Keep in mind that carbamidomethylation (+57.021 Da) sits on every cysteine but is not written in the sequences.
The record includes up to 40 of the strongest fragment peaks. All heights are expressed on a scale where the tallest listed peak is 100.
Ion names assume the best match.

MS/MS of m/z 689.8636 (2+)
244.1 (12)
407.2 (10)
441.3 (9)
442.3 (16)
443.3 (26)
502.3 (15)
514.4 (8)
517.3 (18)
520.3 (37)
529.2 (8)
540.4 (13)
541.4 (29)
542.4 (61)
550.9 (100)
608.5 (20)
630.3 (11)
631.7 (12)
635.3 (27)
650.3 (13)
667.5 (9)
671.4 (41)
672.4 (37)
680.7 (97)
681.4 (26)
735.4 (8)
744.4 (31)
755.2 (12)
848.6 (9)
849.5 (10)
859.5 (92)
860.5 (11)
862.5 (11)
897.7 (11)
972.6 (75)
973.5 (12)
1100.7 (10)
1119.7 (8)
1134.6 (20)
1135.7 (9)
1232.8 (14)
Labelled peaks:
517.3: y4
630.3: y5 +I
744.4: y6 +N
859.5: y7 +D
972.6: y8 +L
1100.7: y9 +K
550.9: y9^2
407.2: b3 +YDK
520.3: b4 +L
635.3: b5 +D
862.5: b7 +NI
1119.7: b9 +EQ
1232.8: b10 +L
502.3: b4-18
680.7: parent-18^2
860.5: y7 13C
Plausible peptides:
* YDKLDNIEQLK (almost certain)
Modifications: none | Elemental formula: C61H99N15O21 | Calculated monoisotopic mass: 1377.7140 Da | Share of listed intensity explained: 57% | Bond coverage: 8 of 10 | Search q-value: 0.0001 | Taxon: Bacillus subtilis | Measured neutral mass: 1377.713 Da | Order not shown by the fragments: Y1-D2, E8-Q9

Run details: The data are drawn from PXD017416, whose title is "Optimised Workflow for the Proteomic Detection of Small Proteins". Species of origin: Bacillus subtilis subsp. subtilis str. 168. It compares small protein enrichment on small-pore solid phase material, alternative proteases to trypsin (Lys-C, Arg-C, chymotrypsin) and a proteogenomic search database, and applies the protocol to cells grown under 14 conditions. Sample conditions: strain: 168 trp+; material: cells; extract: trypsin digest; method: LTQ Orbitrap Elite, CID. Digestion of the proteins employed trypsin. MS2 fragmentation method: CID. The fragment scans are low resolution (about ±0.5 m/z).